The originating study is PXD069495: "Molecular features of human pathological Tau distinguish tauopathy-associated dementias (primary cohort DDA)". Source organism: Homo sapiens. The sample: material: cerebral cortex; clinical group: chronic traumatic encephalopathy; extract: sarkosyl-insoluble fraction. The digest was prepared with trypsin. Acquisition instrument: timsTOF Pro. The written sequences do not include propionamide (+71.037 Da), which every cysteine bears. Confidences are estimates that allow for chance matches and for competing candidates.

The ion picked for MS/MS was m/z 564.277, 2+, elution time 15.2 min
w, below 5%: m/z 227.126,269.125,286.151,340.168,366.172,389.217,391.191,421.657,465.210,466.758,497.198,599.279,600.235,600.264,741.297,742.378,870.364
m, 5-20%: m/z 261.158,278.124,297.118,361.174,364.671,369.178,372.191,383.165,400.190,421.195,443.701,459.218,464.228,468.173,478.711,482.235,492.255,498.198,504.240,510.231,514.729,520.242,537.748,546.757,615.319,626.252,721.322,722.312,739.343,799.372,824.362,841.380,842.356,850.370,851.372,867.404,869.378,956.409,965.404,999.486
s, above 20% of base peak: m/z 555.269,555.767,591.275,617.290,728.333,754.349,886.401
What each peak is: 261.158 y2, 389.217 y3, 504.240 y4, 591.275 y5, 728.333 y6, 364.671 y6^2, 799.372 y7, 400.190 y7^2, 886.401 y8, 443.701 y8^2, 999.486 y9, 739.343 b7, 867.404 b8, 372.191 y3-NH3, 869.378 y8-NH3, 520.242 b5-NH3, 721.322 b7-H2O, 722.312 b7-NH3, 361.174 b7-H2O^2, 850.370 b8-NH3, 555.269 parent-H2O^2, 555.767 parent-NH3^2
Peptide candidates:
1. QISAHSDQNK [99%]
Molecular formula: C45H74N16O18; Monoisotopic mass: 1126.5367 Da; Intensity explained: 41%; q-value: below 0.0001; Protein match: Rho GTPase-activating protein 1 (ARHGAP1, Q07960); Measured neutral mass: 1126.539 Da; Specificity: one end was not made by the enzyme; Order not fixed by the main ion series: N9-K10